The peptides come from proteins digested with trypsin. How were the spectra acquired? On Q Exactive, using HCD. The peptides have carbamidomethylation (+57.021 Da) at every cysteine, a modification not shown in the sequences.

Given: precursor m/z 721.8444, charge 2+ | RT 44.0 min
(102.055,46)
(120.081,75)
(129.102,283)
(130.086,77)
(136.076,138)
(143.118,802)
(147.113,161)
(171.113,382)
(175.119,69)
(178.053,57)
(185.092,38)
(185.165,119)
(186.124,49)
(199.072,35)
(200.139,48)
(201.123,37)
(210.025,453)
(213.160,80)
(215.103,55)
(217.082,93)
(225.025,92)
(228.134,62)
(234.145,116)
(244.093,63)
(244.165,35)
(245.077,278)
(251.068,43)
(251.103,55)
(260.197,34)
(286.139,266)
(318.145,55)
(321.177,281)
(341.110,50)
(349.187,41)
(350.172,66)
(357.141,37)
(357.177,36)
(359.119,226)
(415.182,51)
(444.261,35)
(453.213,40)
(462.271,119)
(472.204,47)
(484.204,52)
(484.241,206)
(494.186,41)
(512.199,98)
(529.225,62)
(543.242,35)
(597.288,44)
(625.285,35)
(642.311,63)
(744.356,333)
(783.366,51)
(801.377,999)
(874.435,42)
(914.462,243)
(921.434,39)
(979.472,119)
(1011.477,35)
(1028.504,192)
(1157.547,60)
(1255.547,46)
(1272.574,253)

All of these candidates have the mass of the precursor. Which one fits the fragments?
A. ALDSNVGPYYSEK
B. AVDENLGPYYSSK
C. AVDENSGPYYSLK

Result: B, AVDENLGPYYSSK. Looking at matched b and y ions, we get 1 for A, 15 for B and 10 for C.

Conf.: 0.99
Peak assignments:
  102.055 E immonium
  129.102 y1-H2O
  130.086 y1-NH3
  136.076 Y immonium
  143.118 a2
  147.113 y1
  171.113 b2
  200.139 int. NL-CO
  215.103 int. VD
  217.082 int. DE-CO
  228.134 int. NL
  234.145 y2
  244.093 int. EN
  245.077 int. DE
  251.103 int. YS
  286.139 b3
  318.145 int. GPY
  321.177 y3
  341.110 int. DEN-H2O
  357.177 int. ENL
  359.119 int. DEN
  415.182 b4
  472.204 int. DENL
  484.241 y4
  512.199 b5-NH3
  529.225 b5
  625.285 b6-NH3
  642.311 b6
  744.356 y6
  783.366 y7-H2O
  801.377 y7
  914.462 y8
  1011.477 y9-NH3
  1028.504 y9
  1157.547 y10
  1255.547 y11-NH3
  1272.574 y11